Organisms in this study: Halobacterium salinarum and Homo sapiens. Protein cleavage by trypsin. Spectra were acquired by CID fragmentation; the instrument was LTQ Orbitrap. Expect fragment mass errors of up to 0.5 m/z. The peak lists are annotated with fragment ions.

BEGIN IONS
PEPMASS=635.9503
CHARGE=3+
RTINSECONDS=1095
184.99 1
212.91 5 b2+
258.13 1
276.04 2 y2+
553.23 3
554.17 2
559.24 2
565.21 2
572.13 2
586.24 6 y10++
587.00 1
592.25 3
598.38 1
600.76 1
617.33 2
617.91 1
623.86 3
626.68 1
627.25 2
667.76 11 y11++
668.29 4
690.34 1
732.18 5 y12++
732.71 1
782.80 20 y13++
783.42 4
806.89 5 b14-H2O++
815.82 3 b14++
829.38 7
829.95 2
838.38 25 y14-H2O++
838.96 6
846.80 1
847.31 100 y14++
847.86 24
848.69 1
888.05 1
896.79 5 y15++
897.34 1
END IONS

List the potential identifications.
LVETEYDNAHDDLDEK - 0.99

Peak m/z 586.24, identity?
It is y10++ at m/z 586.24: the last 10 residues (DNAHDDLDEK), charge 2+.